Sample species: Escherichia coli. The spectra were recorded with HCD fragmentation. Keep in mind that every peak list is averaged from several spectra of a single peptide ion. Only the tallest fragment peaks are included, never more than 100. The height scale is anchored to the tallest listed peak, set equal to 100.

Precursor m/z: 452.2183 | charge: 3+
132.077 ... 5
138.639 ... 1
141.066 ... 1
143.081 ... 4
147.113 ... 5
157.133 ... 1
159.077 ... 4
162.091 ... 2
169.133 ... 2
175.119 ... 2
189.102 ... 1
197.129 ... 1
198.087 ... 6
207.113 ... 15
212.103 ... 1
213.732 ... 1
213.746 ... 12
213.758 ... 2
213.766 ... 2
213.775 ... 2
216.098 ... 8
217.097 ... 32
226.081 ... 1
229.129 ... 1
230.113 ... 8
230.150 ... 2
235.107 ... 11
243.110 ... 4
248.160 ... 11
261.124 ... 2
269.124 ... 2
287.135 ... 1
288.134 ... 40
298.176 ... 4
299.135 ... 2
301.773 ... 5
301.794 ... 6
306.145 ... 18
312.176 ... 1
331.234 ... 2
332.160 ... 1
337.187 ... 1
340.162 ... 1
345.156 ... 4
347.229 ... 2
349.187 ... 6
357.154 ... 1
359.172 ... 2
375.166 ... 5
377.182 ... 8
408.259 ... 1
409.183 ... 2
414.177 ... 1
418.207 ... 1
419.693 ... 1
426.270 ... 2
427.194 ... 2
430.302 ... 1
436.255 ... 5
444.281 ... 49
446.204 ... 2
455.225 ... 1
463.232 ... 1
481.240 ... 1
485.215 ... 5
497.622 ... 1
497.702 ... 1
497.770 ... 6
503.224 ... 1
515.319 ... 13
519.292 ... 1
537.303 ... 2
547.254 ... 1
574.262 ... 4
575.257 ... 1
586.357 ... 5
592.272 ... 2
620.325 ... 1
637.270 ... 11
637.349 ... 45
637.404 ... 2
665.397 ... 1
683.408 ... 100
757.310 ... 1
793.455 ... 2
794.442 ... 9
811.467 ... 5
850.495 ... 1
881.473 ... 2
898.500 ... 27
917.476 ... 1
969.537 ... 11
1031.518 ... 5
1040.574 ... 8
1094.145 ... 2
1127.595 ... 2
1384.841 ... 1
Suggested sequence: FS(+79.97)AASQPAAPVTK
Match probability: 70%
Alternative assignments: FSAAS(+79.97)QPAAPVTK, 30%
The peaks do not settle the modification site.
Identified fragments, taking the likeliest candidate:
| m/z | ion |
|---|---|
| 141.066 | AS-H2O internal |
| 143.081 | AA internal |
| 147.113 | y1 |
| 159.077 | AS internal |
| 169.133 | PV-CO internal |
| 197.129 | PV internal |
| 198.087 | SQ-H2O internal |
| 212.103 | AAS-H2O internal |
| 216.098 | SQ internal |
| 217.097 | b2-H3PO4 |
| 230.113 | AAS internal |
| 230.150 | y2-H2O |
| 248.160 | y2 |
| 269.124 | ASQ-H2O internal |
| 287.135 | ASQ internal |
| 288.134 | b3-H3PO4 |
| 298.176 | PVT internal |
| 337.187 | PAAP internal |
| 347.229 | y3 |
| 359.172 | b4-H3PO4 |
| 426.270 | y4-H2O |
| 436.255 | PAAPV internal |
| 444.281 | y4 |
| 515.319 | y5 |
| 537.303 | PAAPVT internal |
| 574.262 | b6-H3PO4 |
| 575.257 | b6-H3PO4 M+1 |
| 586.357 | y6 |
| 665.397 | y7-H2O |
| 683.408 | y7 |
| 793.455 | y8-H2O |
| 794.442 | y8-NH3 |
| 811.467 | y8 |
| 881.473 | y9-NH3 |
| 898.500 | y9 |
| 969.537 | y10 |
| 1040.574 | y11 |